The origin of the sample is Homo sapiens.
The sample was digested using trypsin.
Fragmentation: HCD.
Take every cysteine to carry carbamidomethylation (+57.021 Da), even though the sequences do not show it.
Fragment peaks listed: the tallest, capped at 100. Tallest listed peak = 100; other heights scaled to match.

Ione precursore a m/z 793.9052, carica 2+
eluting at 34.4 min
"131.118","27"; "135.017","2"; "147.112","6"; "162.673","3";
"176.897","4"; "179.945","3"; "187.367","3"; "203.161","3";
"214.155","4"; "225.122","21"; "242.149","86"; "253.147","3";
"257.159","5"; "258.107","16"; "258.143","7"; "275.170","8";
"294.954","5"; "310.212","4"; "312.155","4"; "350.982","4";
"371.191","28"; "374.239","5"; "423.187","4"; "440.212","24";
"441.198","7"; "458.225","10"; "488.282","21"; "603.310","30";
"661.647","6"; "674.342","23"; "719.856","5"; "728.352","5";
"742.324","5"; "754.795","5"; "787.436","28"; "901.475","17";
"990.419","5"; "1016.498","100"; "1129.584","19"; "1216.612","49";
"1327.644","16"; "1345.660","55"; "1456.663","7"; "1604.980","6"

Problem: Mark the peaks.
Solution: 147.112 (y1 +K), 275.170 (y2 +Q), 374.239 (y3 +V), 488.282 (y4 +N), 603.310 (y5 +D), 674.342 (y6 +A), 787.436 (y7 +L), 901.475 (y8 +N), 1016.498 (y9 +N(+0.98)), 1129.584 (y10 +I), 1216.612 (y11 +S), 1345.660 (y12 +E), 242.149 (b2 +LQ), 371.191 (b3 +E), 458.225 (b4 +S), 257.159 (y2-18), 258.143 (y2-17), 1327.644 (y12-18), 728.352 (y13-18^2+), 225.122 (b2-17), 440.212 (b4-18), 441.198 (b4-17), 214.155 (a2), 258.107 (internal-QE)

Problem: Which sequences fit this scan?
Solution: LQESIN(+0.98)NLADNVQK [95%]

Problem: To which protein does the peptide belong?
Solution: Syntaxin-19 (STX19, Q8N4C7), residues 57 to 70.

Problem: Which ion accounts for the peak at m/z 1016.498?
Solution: That peak, m/z 1016.498, is y9: the last 9 residues (NNLADNVQK), charge 1+.

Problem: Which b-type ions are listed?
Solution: b2, b3 and b4.

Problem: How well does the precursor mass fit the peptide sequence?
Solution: +0.7 ppm, based on a calculated m/z of 793.9047.